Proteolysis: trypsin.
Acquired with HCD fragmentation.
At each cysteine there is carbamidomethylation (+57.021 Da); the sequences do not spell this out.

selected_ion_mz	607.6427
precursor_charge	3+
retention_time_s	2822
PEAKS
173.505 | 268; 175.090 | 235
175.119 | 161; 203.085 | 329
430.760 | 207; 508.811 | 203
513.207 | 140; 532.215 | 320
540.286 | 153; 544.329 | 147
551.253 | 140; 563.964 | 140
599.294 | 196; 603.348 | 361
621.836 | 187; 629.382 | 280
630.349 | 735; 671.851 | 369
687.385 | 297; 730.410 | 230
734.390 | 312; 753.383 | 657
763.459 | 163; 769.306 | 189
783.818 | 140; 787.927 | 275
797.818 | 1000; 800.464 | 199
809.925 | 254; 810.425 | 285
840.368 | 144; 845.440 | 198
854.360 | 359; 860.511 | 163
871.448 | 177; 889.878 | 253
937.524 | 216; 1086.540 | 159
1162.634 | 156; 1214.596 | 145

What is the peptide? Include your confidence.
MAIYKQSQHMTEVVR [high]

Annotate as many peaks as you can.
175.090: a2, 175.119: y1, 203.085: b2, 540.286: y13 3+, 563.964: y14 3+, 599.294: y10-NH3 2+, 603.348: y5, 671.851: y11 2+, 734.390: y6, 753.383: y12 2+, 809.925: y13 2+, 810.425: y13 2+ M+1, 845.440: y14 2+, 871.448: y7, 1086.540: y9, 1214.596: y10